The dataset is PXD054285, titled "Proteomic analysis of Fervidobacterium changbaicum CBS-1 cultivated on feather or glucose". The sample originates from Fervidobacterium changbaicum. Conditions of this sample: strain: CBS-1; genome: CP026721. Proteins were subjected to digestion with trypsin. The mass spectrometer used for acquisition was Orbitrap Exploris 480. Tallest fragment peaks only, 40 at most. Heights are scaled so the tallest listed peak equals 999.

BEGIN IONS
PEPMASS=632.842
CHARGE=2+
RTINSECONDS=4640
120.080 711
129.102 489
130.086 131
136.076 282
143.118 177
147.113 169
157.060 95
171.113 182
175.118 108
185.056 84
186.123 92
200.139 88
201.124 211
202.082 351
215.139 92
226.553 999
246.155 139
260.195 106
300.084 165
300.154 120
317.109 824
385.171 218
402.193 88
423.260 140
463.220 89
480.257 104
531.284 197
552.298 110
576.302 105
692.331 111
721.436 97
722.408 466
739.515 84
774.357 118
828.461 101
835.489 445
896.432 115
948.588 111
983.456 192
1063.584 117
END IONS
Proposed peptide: SNDILGIEYIK
Probability correct: 99%
Formula: C57H93N13O19
Intensity explained: 52%
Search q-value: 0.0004
Protein match: tRNA(Met) cytidine acetate ligase (tmcAL, A0ABX5QT02)
Location: 161-171
Order not fixed by the main ion series: S1-N2, G6-I7
Peak assignments: y1-H2O 129.102, y1-NH3 130.086, Imm-Y 136.076, int. LG-CO 143.118, y1 147.113, int. LG 171.113, b2-NH3 185.056, b2 202.082, y2 260.195, b3-NH3 300.084, int. GIE 300.154, b3 317.109, y3 423.260, int. GIEY 463.220, y4 552.298, y6 722.408, y7 835.489, y8 948.588